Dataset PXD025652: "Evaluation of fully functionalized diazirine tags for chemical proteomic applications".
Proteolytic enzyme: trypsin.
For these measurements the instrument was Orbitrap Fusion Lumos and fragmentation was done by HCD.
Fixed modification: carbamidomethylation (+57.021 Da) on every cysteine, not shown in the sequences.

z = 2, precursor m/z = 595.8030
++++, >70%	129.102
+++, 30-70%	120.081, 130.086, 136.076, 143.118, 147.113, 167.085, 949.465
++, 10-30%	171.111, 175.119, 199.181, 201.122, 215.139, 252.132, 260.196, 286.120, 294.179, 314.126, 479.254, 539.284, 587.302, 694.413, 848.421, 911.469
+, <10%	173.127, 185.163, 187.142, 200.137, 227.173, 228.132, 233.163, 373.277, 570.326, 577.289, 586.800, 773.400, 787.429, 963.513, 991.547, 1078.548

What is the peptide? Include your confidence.
- (+42.01)-AKTYDYLFK - high, 90%

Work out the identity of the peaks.
147.113,y1
294.179,y2
570.326,y4
848.421,y6
949.465,y7
539.284,y8 2+
129.102,y1-H2O
130.086,y1-NH3
586.800,p-H2O 2+
587.302,p-NH3 2+
120.081,imm(F)
136.076,imm(Y)

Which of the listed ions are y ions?
y1, y2, y4, y6, y7 and y8.

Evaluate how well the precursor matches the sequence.
The theoretical m/z is 595.8082, which gives an error of -8.8 ppm.